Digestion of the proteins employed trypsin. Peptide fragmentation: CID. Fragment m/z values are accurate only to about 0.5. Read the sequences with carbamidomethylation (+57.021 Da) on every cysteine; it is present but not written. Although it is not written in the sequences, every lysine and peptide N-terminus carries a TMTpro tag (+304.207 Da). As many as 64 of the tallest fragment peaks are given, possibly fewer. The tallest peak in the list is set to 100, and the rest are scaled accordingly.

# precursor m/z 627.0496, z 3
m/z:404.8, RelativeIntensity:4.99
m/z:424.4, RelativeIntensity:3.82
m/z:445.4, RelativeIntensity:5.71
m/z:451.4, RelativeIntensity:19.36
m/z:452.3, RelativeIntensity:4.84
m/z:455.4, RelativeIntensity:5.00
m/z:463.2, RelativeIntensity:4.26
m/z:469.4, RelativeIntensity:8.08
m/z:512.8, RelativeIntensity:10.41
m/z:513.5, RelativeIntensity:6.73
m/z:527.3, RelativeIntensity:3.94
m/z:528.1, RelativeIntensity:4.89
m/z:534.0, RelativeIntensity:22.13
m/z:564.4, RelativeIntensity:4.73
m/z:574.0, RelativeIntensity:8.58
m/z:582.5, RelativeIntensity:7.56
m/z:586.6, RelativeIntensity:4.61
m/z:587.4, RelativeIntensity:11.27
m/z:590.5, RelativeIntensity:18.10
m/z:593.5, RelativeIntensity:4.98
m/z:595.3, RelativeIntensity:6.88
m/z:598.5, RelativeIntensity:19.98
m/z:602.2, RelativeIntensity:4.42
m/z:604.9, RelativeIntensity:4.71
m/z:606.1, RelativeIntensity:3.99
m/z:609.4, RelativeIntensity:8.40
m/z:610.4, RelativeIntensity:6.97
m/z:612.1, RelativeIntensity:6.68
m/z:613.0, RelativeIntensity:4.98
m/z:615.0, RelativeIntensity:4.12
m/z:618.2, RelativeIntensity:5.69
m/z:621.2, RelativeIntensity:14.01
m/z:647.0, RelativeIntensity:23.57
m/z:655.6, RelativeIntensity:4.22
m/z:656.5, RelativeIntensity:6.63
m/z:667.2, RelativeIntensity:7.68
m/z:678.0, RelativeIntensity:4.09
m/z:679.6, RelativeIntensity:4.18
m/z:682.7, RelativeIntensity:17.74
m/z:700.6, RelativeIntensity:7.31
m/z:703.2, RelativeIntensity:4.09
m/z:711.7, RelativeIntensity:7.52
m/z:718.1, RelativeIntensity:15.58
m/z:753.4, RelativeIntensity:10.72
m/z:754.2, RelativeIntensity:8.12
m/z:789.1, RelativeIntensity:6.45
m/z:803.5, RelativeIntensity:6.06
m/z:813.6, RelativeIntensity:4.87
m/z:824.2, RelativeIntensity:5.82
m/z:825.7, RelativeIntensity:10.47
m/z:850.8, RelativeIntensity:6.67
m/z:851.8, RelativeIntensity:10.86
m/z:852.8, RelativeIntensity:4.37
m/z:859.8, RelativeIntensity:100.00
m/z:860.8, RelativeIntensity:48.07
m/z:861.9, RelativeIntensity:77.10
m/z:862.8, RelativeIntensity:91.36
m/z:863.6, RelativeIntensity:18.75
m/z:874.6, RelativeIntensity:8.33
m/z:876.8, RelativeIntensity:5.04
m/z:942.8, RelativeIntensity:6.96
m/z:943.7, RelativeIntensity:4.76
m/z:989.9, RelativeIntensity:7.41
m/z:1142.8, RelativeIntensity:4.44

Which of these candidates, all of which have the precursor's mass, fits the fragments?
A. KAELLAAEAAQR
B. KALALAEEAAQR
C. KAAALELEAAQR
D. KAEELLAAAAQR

D

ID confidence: confident, 99%
Peaks accounted for:
b3^2: 469.4
b4^2: 534.0
y6: 587.4
b5^2: 590.5
precursor-H2O^3: 621.2
b6^2: 647.0
b7^2: 682.7
y7: 700.6
b8^2: 718.1
b9^2: 753.4
b10^2: 789.1
y8: 813.6